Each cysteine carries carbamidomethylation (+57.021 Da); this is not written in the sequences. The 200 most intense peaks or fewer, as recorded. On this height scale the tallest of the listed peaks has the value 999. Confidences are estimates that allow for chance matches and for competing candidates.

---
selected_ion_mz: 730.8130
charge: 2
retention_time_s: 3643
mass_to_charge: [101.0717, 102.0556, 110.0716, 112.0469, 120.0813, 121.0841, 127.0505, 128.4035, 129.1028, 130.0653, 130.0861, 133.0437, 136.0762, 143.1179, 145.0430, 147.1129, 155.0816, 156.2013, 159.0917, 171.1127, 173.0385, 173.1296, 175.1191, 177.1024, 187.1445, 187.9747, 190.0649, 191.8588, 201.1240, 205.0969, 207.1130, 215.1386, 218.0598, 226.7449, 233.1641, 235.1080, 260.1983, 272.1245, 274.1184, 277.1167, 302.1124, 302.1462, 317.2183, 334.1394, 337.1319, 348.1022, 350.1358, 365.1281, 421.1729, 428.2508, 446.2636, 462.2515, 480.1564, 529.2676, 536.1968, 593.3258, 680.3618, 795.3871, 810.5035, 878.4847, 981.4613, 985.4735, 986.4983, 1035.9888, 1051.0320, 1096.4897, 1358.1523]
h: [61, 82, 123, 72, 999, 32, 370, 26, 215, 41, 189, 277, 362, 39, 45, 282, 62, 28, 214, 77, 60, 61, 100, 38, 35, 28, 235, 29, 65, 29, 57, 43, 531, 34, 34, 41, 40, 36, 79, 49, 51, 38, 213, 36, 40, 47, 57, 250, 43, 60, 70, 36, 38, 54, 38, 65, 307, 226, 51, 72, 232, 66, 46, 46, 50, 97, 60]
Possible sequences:
#1 CGFDWDSFEGIK: 0.99
PTMs: only the fixed ones; Matched intensity: 70%; Bonds covered: 10 of 11; Observed mass: 1459.611 Da
Fragment ions: imm. E at 102.0556; imm. F at 120.0813; imm. F 13C at 121.0841; y1-H2O at 129.1028; y1-NH3 at 130.0861; a1 at 133.0437; int. GI-CO at 143.1179; y1 at 147.1129; imm. W at 159.0917; int. GI at 171.1127; int. GF-CO at 177.1024; a2 at 190.0649; int. GF at 205.0969; int. SF-CO at 207.1130; b2 at 218.0598; int. SF at 235.1080; y2 at 260.1983; int. DW-CO at 274.1184; int. FE at 277.1167; int. DW at 302.1124; y3 at 317.2183; int. FEG at 334.1394; a3 at 337.1319; int. DSF at 350.1358; b3 at 365.1281; int. SFEG at 421.1729; y4-H2O at 428.2508; y4 at 446.2636; b4 at 480.1564; y5 at 593.3258; y6 at 680.3618; y7 at 795.3871; y8 at 981.4613; y9 at 1096.4897

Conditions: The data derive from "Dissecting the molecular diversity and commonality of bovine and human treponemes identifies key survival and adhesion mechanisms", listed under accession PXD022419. Conditions of this sample: organism: Treponema pedis; material: cell pellet. Proteins were cut into peptides with trypsin. What were the spectra measured on? Q Exactive.